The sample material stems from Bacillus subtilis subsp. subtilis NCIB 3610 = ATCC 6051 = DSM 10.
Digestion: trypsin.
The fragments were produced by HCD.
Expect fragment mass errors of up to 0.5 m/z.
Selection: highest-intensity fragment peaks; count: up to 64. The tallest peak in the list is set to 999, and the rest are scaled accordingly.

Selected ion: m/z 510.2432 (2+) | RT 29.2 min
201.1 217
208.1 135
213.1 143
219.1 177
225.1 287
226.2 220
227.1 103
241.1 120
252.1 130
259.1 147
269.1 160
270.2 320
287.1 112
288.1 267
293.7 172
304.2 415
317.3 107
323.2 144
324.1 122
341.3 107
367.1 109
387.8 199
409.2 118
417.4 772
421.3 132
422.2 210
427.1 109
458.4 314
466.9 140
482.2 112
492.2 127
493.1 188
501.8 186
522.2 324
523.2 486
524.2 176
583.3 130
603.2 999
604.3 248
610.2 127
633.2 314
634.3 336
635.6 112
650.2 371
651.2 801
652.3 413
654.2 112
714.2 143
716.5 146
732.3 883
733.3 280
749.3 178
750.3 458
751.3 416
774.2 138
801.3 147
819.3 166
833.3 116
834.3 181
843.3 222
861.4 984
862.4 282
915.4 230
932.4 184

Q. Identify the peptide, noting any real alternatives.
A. SAEEWIER, high, 99%

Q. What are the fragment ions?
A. y4 or b5 (603.2) | y6 (861.4) | y5 (732.3) | y3 (417.4) | y2 (304.2) | b3-H2O (270.2) | y6 M+1 (862.4) | y5 M+1 (733.3) | b3 (288.1) | y7-NH3 (915.4) | y7 (932.4) | b6 (716.5) | y7++ (466.9) | y2-NH3 (287.1)

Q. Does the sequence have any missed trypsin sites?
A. No missed cleavages.

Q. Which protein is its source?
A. Uncharacterized protein YtlQ (ytlQ, O34471), residues 262 to 269.

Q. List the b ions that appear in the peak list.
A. b3 and b6.